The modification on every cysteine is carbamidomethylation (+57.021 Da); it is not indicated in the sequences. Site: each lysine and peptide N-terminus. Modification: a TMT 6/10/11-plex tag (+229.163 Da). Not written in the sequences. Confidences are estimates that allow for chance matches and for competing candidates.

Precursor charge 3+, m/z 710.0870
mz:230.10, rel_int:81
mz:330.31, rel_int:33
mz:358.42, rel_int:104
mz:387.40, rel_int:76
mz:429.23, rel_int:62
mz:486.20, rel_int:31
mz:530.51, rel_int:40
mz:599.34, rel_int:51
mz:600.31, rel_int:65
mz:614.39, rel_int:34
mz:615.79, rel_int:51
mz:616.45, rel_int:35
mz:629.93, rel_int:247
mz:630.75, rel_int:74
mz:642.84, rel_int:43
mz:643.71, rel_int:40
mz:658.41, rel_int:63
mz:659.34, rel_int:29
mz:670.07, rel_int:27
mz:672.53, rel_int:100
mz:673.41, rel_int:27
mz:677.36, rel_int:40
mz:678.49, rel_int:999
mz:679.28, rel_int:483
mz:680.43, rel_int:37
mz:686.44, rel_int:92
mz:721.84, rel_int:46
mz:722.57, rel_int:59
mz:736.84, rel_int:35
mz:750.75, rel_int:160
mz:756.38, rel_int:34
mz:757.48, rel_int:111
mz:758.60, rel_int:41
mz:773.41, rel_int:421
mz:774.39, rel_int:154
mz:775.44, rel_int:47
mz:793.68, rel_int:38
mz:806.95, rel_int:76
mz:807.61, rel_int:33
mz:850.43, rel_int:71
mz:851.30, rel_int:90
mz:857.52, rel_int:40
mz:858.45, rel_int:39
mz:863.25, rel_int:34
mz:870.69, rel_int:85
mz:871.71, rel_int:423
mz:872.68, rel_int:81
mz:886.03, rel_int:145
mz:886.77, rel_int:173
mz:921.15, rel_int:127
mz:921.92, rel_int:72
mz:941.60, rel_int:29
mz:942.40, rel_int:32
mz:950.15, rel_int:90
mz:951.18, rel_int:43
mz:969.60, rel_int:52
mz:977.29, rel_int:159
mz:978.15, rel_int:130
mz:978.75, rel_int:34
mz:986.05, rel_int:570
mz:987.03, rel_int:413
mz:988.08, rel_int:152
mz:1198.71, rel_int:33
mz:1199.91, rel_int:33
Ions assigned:
387.40  y3 +VLR
686.44  y6 +GLE
757.48  y7 +A
870.69  y8 +I
614.39  y9++ +K
678.49  y11++ +AG
886.03  y15++
358.42  b1 +Q
530.51  b3 +AT
658.41  b4 +Q
773.41  b5 +D
629.93  b8++ +AGK
750.75  b11++ +IAG
806.95  b12++ +L
871.71  b13++ +E
921.15  b14++ +V
756.38  b5-NH3
330.31  a1
659.34  b4 M+1
758.60  y7 M+1
774.39  b5 M+1
Rank 1: QATQDAGKIAGLEVLR - 0.99
PTMs: only the fixed ones
Chemical formula: C87[13C]8H164N24[15N]2O28
Calculated monoisotopic mass: 2127.2417 Da
Precursor mass error: -1.2 ppm
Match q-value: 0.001
Protein: Heat shock protein 70 (PCAL00307_LOCUS15665, A0A7S4A1B9)
Protein's organism: Pelagomonas calceolata

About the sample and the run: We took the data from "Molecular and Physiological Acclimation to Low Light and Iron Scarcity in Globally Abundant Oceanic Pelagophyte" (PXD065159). Sample source (organism): Pelagomonas calceolata. Sample conditions: strain: CCMP1756; material: cells; medium: Aquil synthetic seawater; mixed conditions: iron replete, deplete and resupply at high and low light, day and night, plus pooled reference; fraction: 10. The protease used was trypsin. The mass spectrometer used was LTQ Orbitrap Velos, with CID as the fragmentation method. Low-resolution MS/MS; allow 0.5 m/z on fragment masses.